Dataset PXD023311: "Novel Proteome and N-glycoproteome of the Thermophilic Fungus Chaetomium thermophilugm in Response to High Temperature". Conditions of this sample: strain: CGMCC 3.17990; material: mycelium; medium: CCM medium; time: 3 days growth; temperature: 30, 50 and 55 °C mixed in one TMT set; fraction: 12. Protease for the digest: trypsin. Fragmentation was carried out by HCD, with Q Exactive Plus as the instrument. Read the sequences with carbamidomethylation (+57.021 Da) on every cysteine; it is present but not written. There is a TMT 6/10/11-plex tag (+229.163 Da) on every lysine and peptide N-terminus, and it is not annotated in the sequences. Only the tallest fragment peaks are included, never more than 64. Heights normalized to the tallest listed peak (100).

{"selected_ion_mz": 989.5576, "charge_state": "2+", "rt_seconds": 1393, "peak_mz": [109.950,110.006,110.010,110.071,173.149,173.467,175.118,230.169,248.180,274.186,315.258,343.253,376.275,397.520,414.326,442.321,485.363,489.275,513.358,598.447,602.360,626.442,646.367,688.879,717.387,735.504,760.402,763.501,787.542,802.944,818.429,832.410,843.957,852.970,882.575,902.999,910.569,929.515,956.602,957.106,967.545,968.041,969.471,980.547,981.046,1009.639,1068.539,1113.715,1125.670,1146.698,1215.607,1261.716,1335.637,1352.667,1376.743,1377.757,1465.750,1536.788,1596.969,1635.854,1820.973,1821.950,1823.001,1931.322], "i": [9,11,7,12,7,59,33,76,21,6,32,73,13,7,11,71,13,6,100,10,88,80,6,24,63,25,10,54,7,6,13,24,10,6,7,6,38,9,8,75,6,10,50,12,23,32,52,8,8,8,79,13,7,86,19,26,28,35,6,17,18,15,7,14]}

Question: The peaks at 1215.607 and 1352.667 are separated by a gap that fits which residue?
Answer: Here the gap is 137.060, a match for histidine (H) with its residue mass of 137.059.

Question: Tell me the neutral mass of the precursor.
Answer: The value is 1977.101 Da, the product of (m/z − 1.00728) and 2.

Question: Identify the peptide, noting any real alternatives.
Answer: LVALHFVHDDINTVR
Certainty: 0.99

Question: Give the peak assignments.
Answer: H immonium (110.071) | y1+ (175.118) | whole tag (230.169) | y2+ (274.186) | a1+ (315.258) | b1+ (343.253) | a2+ (414.326) | b2+ (442.321) | a3+ (485.363) | y4+ (489.275) | b3+ (513.358) | a4+ (598.447) | y5+ (602.360) | b4+ (626.442) | b10++ (688.879) | y6+ (717.387) | a5+ (735.504) | b5+ (763.501) | y14++ (818.429) | y7+ (832.410) | b13-H2O++ (843.957) | b13++ (852.970) | a6+ (882.575) | b6+ (910.569) | y8+ (969.471) | parent-H2O++ (980.547) | parent-NH3++ (981.046) | b7+ (1009.639) | y9+ (1068.539) | b8+ (1146.698) | y10+ (1215.607) | b9+ (1261.716) | y11-NH3+ (1335.637) | y11+ (1352.667) | b10+ (1376.743) | b10+ M+1 (1377.757) | y12+ (1465.750) | y13+ (1536.788) | y14+ (1635.854)

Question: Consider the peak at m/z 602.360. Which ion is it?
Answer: The identity of the m/z 602.360 peak is y5+: the last 5 residues (INTVR), charge 1+.

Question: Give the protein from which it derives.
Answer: tRNA ligase (CTHT_0034810, G0S6G2, Chaetomium thermophilum), residues 502 to 516.

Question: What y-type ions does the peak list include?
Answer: y1, y2, y4, y5, y6, y7, y8, y9, y10, y11, y12, y13 and y14.